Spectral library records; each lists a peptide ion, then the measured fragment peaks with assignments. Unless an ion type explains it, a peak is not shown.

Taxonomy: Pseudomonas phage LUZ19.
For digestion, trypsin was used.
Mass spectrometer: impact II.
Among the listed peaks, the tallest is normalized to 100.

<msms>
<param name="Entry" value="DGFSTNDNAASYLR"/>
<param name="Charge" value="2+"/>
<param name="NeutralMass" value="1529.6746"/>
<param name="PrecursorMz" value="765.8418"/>
<mz>288.200 292.126 302.114 320.122 389.142 407.153 415.157 418.154 451.263 490.192 538.296 609.333 680.370 777.389 794.414 892.415 909.442 1006.459 1023.484 1107.508 1124.533 1194.545 1211.565</mz>
<ab>19 16 11 40 18 16 5 5 25 7 59 76 50 6 72 6 68 14 100 10 69 12 75</ab>
<annotation>"y2" "a3" "b3-H2O" "b3" "b4-H2O" "b4" "int(NDNA)" "int(STND)" "y3" "b5-H2O" "y4" "y5" "y6" "y7-NH3" "y7" "y8-NH3" "y8" "y9-NH3" "y9" "y10-NH3" "y10" "y11-NH3" "y11"</annotation>
</msms>
ID confidence: 99%